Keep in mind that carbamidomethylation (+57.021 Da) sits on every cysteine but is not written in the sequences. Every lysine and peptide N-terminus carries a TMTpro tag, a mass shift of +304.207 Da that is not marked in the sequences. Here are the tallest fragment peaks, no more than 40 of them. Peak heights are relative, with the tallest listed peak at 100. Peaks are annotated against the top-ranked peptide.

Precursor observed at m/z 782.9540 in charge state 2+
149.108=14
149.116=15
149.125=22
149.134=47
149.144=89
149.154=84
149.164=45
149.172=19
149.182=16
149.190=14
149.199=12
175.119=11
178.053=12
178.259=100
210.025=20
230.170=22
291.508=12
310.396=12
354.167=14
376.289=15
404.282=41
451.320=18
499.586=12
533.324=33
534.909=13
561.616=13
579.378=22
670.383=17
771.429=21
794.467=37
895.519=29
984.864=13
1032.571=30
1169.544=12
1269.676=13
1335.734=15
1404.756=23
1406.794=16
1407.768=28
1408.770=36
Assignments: y1 +K = 451.320, y3 +GA = 579.378, y5 +SQ = 794.467, y6 +T = 895.519, y7 +H = 1032.571, b1 +V = 404.282, b2 +E = 533.324, b3 +H = 670.383, b4 +T = 771.429, a1 = 376.289
Possible peptides:
#1 VEHTSQGAK | 99%
Mods: only the fixed ones
Theoretical neutral mass: 1563.8866 Da
Precursor error: +4.4 ppm
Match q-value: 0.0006
Measured neutral mass: 1563.893 Da

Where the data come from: The sample was sourced from Mus musculus. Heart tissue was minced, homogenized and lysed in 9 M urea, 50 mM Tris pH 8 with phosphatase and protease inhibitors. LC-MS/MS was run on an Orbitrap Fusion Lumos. Recorded for this sample: material: heart. The digesting enzyme was trypsin. Setup: Orbitrap Fusion Lumos, HCD.